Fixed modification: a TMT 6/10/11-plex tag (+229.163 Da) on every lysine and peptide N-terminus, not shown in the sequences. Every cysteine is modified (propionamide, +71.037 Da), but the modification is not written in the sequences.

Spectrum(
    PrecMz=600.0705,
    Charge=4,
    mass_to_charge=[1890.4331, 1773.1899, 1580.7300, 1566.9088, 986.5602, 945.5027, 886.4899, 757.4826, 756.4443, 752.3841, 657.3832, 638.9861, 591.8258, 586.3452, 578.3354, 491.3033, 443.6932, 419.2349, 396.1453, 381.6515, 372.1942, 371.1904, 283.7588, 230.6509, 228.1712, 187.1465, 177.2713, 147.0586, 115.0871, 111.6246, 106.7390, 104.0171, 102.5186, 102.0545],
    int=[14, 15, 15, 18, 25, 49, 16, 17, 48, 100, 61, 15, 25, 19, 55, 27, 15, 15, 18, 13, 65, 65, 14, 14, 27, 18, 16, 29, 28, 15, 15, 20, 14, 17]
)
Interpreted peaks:
752.3841 y4
657.3832 b4
578.3354 y3
756.4443 b5
491.3033 y2
586.3452 b3
102.0545 imm(E)
Proposed peptide: NLEAVETLGSTSTICSDK [90%]
Mods: only the fixed ones; Bond coverage: 6 of 17; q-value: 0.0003; Observed mass: 2396.253 Da; Order taken from the database: N1-E3, E6-I14, D17-K18

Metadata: Sample from Mus musculus. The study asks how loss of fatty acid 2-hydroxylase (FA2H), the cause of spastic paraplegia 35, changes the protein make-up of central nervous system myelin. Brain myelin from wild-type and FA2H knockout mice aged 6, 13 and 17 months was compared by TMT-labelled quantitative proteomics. Sample conditions: material: brain myelin; mixed conditions: wild type and FA2H knockout at 6, 13 and 17 months. Digested with trypsin. Mass spectrometer: LTQ Orbitrap Velos. Charge deconvolution was applied to those fragments whose charge was readable.